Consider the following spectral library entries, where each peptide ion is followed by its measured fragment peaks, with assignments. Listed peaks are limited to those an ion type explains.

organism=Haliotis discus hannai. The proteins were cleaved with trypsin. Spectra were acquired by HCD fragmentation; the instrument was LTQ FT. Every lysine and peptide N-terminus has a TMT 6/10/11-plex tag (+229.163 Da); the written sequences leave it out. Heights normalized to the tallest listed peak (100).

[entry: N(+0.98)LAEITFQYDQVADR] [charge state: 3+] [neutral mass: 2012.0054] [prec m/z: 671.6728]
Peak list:
120.081:86 imm F | 136.076:27 imm Y | 158.092:7 y1-NH3 | 175.119:57 y1 | 197.128:10 internal IT-H2O | 215.139:10 internal IT
221.128:20 internal TF-CO | 230.170:86 tag ion | 244.092:18 internal DQ | 249.123:6 internal TF | 273.119:6 y2-NH3 | 276.134:12 internal FQ
345.197:55 b1 | 361.183:15 y3 | 407.156:9 internal QYD | 458.281:21 b2 | 460.252:11 y4 | 529.318:32 b3
570.299:7 y5-H2O | 571.281:10 y5-NH3 | 588.309:33 y5 | 630.365:15 a4 | 658.359:100 b4 | 703.336:24 y6
734.347:8 y12-NH3++ | 743.450:8 a5 | 771.444:30 b5 | 854.481:33 b6-H2O | 866.400:36 y7 | 872.491:15 b6
977.431:11 y8-NH3 | 994.456:12 y8 | 1141.528:9 y9
Conf.: 99%